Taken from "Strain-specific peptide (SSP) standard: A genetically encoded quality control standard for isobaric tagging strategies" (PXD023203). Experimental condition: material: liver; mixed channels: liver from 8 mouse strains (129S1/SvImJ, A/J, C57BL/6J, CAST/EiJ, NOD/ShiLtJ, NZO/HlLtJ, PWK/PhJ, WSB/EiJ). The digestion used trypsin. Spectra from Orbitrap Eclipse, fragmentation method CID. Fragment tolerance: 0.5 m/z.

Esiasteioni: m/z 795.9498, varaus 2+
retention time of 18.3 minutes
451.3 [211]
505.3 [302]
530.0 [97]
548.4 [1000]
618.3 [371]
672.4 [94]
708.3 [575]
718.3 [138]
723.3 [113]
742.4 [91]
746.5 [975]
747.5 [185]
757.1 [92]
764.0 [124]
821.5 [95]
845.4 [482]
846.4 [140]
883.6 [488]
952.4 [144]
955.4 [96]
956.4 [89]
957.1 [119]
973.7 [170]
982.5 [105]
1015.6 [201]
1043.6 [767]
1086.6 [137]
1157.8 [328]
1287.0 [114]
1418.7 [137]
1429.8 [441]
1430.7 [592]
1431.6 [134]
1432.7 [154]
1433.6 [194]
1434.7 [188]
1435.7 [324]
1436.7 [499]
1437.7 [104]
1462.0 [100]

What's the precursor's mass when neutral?
Mass (neutral) 1589.885 Da, computed as (m/z − 1.00728) × 2.

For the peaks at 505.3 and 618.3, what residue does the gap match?
The gap amounts to 113.0; the matching residue is leucine or isoleucine (L/I) at residue mass 113.1.

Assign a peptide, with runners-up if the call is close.
(tmtpro)-EALQHC(cam)PK(tmtpro)
Conf.: 99%

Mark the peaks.
451.3	y1+
505.3	b2+
548.4	y2+
618.3	b3+
708.3	y3+
746.5	b4+
747.5	b4+ 13C
845.4	y4+
846.4	y4+ 13C
883.6	b5+
973.7	y5+
1015.6	a6+
1043.6	b6+
1086.6	y6+
1157.8	y7+

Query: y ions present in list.
y1, y2, y3, y4, y5, y6 and y7.

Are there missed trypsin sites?
Zero missed sites.

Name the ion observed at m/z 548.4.
m/z 548.4, ion y2+, the last 2 residues (PK), charge 1+.

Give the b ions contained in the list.
b2, b3, b4, b5 and b6.